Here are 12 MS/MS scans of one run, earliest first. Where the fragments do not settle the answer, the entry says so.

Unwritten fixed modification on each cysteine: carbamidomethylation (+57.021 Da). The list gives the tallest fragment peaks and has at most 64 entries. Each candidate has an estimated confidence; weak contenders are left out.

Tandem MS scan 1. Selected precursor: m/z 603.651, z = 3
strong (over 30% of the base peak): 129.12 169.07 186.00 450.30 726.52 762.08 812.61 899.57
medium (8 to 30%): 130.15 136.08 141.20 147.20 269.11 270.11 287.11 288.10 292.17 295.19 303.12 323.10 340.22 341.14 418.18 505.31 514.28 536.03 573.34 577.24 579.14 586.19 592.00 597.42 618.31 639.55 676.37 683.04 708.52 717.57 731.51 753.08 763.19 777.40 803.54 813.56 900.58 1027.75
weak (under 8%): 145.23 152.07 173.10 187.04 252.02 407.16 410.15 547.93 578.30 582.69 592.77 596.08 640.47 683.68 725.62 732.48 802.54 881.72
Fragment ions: 147.20: y1 +K, 303.12: y3 +GV, 152.07: y3^2, 418.18: y4 +N[Deamidated], 505.31: y5 +S, 618.31: y6 +L, 731.51: y7 +L, 802.54: y8 +A, 899.57: y9 +P, 450.30: y9^2, 1027.75: y10 +K, 596.08: y11^2 +Y, 639.55: y12^2 +S, 683.04: y13^2 +S, 726.52: y14^2 +S, 762.08: y15^2 +A, 812.61: y16^2 +T, 186.00: b2 +GQ, 287.11: b3 +T, 129.12: y1-H2O, 717.57: y14-H2O^2, 753.08: y15-H2O^2, 169.07: b2-NH3, 269.11: b3-H2O, 340.22: b4-H2O, 341.14: b4-NH3, 514.28: b6-H2O or y10^2, 136.08: imm. Y, 732.48: y7 M+1, 900.58: y9 M+1
Candidate: GQTASSSYKPALLSN[Deamidated]GVK
Chance of being right: 99%
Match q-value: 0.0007
Order taken from the database: G1-Q2, G16-V17

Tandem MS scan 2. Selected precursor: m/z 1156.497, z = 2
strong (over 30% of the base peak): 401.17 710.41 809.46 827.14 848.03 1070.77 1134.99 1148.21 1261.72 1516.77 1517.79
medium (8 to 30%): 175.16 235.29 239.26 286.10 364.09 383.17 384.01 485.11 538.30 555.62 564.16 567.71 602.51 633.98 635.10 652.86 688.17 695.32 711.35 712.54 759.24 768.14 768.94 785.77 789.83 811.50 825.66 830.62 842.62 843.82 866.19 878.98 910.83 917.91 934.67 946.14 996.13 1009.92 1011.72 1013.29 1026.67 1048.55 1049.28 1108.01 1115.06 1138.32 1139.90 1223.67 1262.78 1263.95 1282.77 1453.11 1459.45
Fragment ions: 175.16: y1 +R, 538.30: y4 +YIS, 710.41: y6 +AT, 1282.77: y12, 1516.77: y14 +PH, 809.46: y15^2 +T, 1070.77: y20^2, 401.17: b4, 564.16: b5 +Y, 695.32: b6 +M, 383.17: b4-H2O, 711.35: y6 M+1, 1517.79: y14 M+1
Candidate: [Carbamyl]-ENGGYMTPHEAAGEDATYISR
Chance of being right: 85%
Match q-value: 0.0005
Order taken from the database: N2-G4, P8-H9, E10-D15, A16-T17, Y18-S20

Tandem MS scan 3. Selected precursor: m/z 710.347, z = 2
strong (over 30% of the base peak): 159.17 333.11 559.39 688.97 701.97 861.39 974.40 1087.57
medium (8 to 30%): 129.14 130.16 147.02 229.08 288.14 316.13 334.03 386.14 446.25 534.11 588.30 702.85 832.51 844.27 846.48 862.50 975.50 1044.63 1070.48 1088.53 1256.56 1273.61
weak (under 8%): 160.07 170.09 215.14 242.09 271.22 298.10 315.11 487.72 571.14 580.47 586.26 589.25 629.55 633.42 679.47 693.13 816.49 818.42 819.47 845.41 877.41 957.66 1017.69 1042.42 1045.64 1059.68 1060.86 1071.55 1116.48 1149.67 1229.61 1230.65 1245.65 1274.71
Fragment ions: 147.02: y1 +K, 333.11: y2 +W, 446.25: y3 +L, 559.39: y4 +L, 832.51: y7 +TGD, 1149.67: y10 +DSD, 271.22: b2 +[Carbamyl]-AR, 386.14: b3 +D, 588.30: b5 +SD, 861.39: b8 +TGD, 974.40: b9 +L, 487.72: b9^2, 1087.57: b10 +L, 1273.61: b11 +W, 129.14: y1-H2O, 315.11: y2-H2O, 316.13: y2-NH3, 571.14: b5-NH3, 844.27: b8-NH3, 1070.48: b10-NH3, 1256.56: b11-NH3, 1245.65: a11, 159.17: imm. W, 589.25: b5 M+1, 845.41: b8-NH3 M+1, 862.50: b8 M+1, 975.50: b9 M+1, 1071.55: b10-NH3 M+1, 1088.53: b10 M+1, 1274.71: b11 M+1
Candidate: [Carbamyl]-ARDSDTGDLLWK
Chance of being right: 60%

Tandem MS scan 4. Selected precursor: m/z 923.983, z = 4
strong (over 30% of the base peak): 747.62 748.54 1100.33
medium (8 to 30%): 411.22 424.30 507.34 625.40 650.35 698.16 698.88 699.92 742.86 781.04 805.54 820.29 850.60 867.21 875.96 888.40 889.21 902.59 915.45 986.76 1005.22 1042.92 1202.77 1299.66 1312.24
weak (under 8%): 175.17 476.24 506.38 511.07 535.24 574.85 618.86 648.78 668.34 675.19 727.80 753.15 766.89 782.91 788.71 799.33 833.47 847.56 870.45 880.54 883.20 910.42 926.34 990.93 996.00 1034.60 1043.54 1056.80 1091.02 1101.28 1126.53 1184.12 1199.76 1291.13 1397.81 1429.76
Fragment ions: 1202.77: y12, 1299.66: y13 +P, 650.35: y13^2, 698.88: y14^2 +P, 747.62: y15^2 +P, 910.42: y18^2 +VLN, 888.40: b17^2, 986.76: b19^2 +PV, 1100.33: b21^2 +LN, 1091.02: b21-H2O^2, 625.40: b12^2 or b18^3
Candidate: LPQGSAHSREDAVAQVEPVLNPPPPDLSGSPFAALK selected as M+1
Chance of being right: 90%
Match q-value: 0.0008
Order taken from the database: L1-E17, L20-N21, P25-K36

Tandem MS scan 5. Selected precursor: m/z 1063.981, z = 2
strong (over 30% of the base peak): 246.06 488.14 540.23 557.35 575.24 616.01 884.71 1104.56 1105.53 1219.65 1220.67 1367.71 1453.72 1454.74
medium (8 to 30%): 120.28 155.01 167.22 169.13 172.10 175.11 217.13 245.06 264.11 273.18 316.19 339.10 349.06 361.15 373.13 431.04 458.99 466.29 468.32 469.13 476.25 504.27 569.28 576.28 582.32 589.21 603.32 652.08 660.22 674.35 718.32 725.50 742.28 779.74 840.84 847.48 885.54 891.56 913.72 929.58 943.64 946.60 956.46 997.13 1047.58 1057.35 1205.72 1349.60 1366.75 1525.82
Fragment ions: 175.11: y1 +R, 246.06: y2 +A, 361.15: y3 +D, 476.25: y4 +D, 718.32: y6 +EI, 847.48: y7 +E, 946.60: y8 +V, 1047.58: y9 +T, 1104.56: y10 +G, 1219.65: y11 +N[Deamidated], 1366.75: y12 +F, 1453.72: y13 +S, 913.72: y17^2, 603.32: b6, 674.35: b7 +A, 929.58: y8-NH3, 169.13: b2-H2O, 120.28: imm. F, 1220.67: y11 M+1
Candidate: VSDGPFASFN[Deamidated]GTVEEIDDAR
Chance of being right: 95%
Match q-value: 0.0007
Order taken from the database: V1-D3, G4-F6, E15-I16

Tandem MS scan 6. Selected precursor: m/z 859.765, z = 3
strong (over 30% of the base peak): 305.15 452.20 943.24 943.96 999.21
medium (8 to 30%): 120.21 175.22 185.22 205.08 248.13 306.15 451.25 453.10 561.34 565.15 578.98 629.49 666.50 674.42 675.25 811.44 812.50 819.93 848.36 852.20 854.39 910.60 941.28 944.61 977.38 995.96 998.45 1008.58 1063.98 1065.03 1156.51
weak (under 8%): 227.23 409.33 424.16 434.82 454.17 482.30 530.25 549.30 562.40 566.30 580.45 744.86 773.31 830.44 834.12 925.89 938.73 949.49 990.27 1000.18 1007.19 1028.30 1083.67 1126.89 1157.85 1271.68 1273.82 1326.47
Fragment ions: 175.22: y1 +R, 561.34: y5, 674.42: y6 +I, 811.44: y7 +H, 910.60: y8 +V, 578.98: y10^2 +VF, 1271.68: y11 +D, 943.24: y17^2, 1007.19: y18^2 +Q, 1063.98: y19^2 +I, 248.13: b2 +[Carbamyl]-GF, 305.15: b3 +G, 452.20: b4 +F, 565.15: b5 +I, 773.31: b7-NH3, 120.21: imm. F, 453.10: b4 M+1, 562.40: y5 M+1, 812.50: y7 M+1
Candidate: [Carbamyl]-GFGFIQPEDGSKDVFVHISAVER
Chance of being right: 90%
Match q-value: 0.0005
Order taken from the database: G1-F2, P7-K12, V14-F15, S19-E22

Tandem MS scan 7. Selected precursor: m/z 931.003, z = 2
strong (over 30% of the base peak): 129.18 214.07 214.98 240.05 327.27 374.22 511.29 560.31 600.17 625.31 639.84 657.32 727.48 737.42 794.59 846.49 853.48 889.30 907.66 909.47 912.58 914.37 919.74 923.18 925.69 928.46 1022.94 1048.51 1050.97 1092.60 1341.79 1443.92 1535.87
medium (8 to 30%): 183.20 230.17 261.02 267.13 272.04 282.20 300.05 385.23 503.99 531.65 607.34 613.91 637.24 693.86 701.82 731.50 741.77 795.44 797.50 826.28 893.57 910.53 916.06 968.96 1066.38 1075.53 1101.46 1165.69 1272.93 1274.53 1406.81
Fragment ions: 261.02: y2 +NK, 374.22: y3 +I, 560.31: y4 +W, 657.32: y5 +P, 794.59: y6 +H, 907.66: y7 +I, 511.29: y8^2 +I, 639.84: y11^2 +GEA, 214.07: b2 +[Carbamyl]-LG, 327.27: b3 +L, 129.18: a1 or y1-H2O
Candidate: [Carbamyl]-LGLEQGEAIIHPWINK
Chance of being right: 85%
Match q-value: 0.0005
Order taken from the database: L1-G2, E4-Q5, G6-A8, N15-K16

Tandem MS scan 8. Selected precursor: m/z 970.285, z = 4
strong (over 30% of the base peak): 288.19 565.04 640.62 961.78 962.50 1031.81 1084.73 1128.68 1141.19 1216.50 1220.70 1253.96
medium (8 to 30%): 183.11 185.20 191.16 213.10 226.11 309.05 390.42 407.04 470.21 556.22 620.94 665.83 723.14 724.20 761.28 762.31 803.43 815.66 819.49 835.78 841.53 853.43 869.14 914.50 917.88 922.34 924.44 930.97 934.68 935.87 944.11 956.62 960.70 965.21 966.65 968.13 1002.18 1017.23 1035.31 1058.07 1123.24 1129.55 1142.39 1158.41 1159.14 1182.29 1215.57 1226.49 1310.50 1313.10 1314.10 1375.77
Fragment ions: 288.19: y2 +IR, 960.70: y10, 1031.81: y11 +A, 1128.68: y12 +P, 565.04: y12^2, 962.50: y20^2, 213.10: b2 +VL, 1035.31: b20^2, 1084.73: b21^2 +V, 1141.19: b22^2 +I, 1375.77: b27^2, 917.88: b27^3, 966.65: b10-H2O, 1253.96: b25-H2O^2, 1310.50: b26-H2O^2, 185.20: a2, 956.62: a10, 1129.55: y12 M+1
Candidate: VLTEAAVN[Deamidated]GKVDTLDGLKENVIVGSLIPAGTGSLAADIR
Chance of being right: 75%
Runners-up: VLTEAAVNGKVDTLDGLKEN[Deamidated]VIVGSLIPAGTGSLAADIR, 5%
The fragments leave the site open.

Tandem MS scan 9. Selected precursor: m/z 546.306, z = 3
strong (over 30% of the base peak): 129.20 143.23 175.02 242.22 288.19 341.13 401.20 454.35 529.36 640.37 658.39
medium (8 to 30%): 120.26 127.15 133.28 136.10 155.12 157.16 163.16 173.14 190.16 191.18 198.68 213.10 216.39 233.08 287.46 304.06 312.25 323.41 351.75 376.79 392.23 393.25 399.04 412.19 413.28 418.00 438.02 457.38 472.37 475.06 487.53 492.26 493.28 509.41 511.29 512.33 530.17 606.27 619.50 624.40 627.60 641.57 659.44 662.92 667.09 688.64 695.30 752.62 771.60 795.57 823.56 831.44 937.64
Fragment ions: no assignments
Candidate: no peptide assigned

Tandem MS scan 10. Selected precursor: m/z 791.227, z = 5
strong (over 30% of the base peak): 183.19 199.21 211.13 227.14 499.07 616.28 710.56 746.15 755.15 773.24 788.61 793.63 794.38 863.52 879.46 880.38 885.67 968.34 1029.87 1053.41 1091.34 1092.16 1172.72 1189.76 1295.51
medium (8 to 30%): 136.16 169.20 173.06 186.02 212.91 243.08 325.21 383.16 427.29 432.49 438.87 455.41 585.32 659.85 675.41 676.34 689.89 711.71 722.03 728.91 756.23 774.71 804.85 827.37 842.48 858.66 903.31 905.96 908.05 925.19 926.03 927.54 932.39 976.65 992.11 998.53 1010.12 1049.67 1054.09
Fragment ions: 383.16: y3 +HAR, 863.52: y7, 432.49: y7^2, 976.65: y8 +I, 1010.12: y17^2, 1189.76: y20^2 +PVY, 793.63: y20^3, 968.34: y25^3, 1029.87: y27^3 +AL, 227.14: b2 +LI, 1049.67: b10, 885.67: b17^2, 199.21: a2, 1053.41: b20^2 or y28^3, 1091.34: y18^2 or y29^3, 136.16: imm. Y
Candidate: LIPLMILAALEGKPLPVYGDGLNERDWIHVEDHAR selected as M+1
Chance of being right: 90%
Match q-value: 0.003
Order taken from the database: P3-A8, A9-L10, E11-L15, P16-V17, G19-W27, H29-D32, H33-R35

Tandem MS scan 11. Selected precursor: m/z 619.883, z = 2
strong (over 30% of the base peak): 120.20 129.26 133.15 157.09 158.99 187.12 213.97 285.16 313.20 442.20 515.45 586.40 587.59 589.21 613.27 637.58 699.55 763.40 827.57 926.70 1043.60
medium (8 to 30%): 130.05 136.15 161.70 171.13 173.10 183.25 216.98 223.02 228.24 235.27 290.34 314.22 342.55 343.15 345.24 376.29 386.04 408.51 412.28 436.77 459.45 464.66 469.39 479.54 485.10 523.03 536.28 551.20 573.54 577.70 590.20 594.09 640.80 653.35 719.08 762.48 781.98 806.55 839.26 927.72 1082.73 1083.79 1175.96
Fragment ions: 345.24: y3 +VAR, 515.45: y5 +GL, 586.40: y6 +A, 699.55: y7 +I, 827.57: y8 +Q, 926.70: y9 +V, 1082.73: y11 +GV, 157.09: b1 +[Carbamyl]-I, 213.97: b2 +G, 313.20: b3 +V, 412.28: b4 +V, 653.35: b6 +QI, 228.24: y2-H2O, 763.40: b8-H2O, 129.26: a1, 285.16: a3, 927.72: y9 M+1
Candidate: [Carbamyl]-IGVVQIAGLVAR
Chance of being right: 85%
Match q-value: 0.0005
Order taken from the database: G8-L9, V10-R12

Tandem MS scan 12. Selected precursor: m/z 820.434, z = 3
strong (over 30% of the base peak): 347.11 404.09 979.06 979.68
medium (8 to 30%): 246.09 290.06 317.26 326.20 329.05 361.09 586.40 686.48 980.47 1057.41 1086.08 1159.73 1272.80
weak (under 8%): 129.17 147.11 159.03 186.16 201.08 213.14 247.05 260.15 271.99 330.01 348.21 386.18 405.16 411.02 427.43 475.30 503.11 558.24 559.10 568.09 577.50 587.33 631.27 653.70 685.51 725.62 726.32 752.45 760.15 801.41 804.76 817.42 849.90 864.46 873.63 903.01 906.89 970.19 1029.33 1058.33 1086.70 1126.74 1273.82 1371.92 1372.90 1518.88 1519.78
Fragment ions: 147.11: y1 +K, 260.15: y2 +I, 1159.73: y10, 1272.80: y11 +I, 1371.92: y12 +V, 686.48: y12^2, 1518.88: y13 +F, 760.15: y13^2, 979.06: y17^2, 1057.41: y19^2 +GV, 1086.08: y20^2 +G, 159.03: b1 +[Carbamyl]-D, 290.06: b2 +M, 347.11: b3 +G, 404.09: b4 +G, 503.11: b5 +V, 129.17: y1-H2O, 970.19: y17-H2O^2, 271.99: b2-H2O, 329.05: b3-H2O, 386.18: b4-H2O, 405.16: b4 M+1, 1273.82: y11 M+1, 1372.90: y12 M+1, 1519.78: y13 M+1
Candidate: [Carbamyl]-DMGGVPDLLFVIDTNKEQLAIK
Chance of being right: 85%
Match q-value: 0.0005
Order taken from the database: P6-L9, D13-A20

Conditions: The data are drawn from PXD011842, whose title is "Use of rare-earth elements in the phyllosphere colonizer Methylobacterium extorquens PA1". Source organism: Methylorubrum extorquens PA1. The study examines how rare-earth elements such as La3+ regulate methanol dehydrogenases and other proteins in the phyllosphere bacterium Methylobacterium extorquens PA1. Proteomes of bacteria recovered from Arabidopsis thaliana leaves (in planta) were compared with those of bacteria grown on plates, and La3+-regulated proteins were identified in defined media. Experimental condition: strain: PA1; material: bacterial cells. Proteins were digested with trypsin. The instrument in this experiment was Orbitrap Fusion; ions were fragmented by HCD. Fragments were measured at unit resolution, so match them within 0.5 m/z.